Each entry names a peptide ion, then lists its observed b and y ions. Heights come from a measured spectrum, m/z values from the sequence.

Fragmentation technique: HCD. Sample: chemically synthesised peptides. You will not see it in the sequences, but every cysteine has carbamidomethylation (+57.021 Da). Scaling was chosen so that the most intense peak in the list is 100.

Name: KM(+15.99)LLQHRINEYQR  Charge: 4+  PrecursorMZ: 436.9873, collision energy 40
175.119	100	y1
195.114	18	b3^2+
276.138	14	b2
303.178	64	y2
372.528	4	y8^3+
389.222	20	b3
452.909	4	y10^3+
466.241	54	y3
489.759	31	y7^2+
502.306	12	b4
558.289	100	y8^2+
595.283	15	y4
622.318	49	y9^2+
630.364	4	b5
678.860	37	y10^2+
709.326	20	y5
735.402	9	y11^2+
822.410	25	y6

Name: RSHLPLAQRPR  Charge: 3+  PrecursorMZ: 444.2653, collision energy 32
175.119	43	y1
191.103	13	b3^2+
244.140	7	b2
247.645	18	b4^2+
272.172	79	y2
278.669	5	y4^2+
296.172	26	b5^2+
314.188	8	y5^2+
352.714	15	b6^2+
381.199	88	b3
388.232	4	b7^2+
419.256	72	y7^2+
475.798	19	y8^2+
494.283	100	b4
530.312	16	b9^2+
544.328	16	y9^2+
556.331	10	y4
578.839	14	b10^2+
587.844	74	y10^2+
627.369	20	y5
704.420	3	b6
740.453	10	y6
775.457	3	b7
837.505	28	y7

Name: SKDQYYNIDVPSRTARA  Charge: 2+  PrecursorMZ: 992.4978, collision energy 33
216.134	6	b2
246.156	2	y2
317.193	4	y3
331.161	6	b3
418.241	5	y4
429.251	25	y8^2+
459.220	5	b4
574.342	1	y5
622.283	10	b5
681.860	4	y12^2+
758.427	15	y7
763.392	6	y13^2+
785.346	7	b6
827.421	100	y14^2+
857.495	72	y8
884.934	13	y15^2+
899.389	6	b7
947.974	14	b16^2+
948.982	5	y16^2+
972.522	7	y9
1012.473	6	b8
1085.606	2	y10
1127.500	38	b9
1199.649	4	y11
1226.569	5	b10
1362.712	4	y12

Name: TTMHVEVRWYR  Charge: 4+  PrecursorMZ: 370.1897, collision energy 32
175.119	27	y1
203.103	3	b2
338.182	8	y2
340.685	3	y4^2+
382.205	66	y8^3+
390.219	70	y5^2+
425.885	6	y9^3+
435.213	2	b10^3+
454.741	33	y6^2+
459.568	1	y10^3+
504.275	100	y7^2+
524.262	14	y3
572.804	96	y8^2+
638.324	12	y9^2+
779.431	3	y5
908.474	3	y6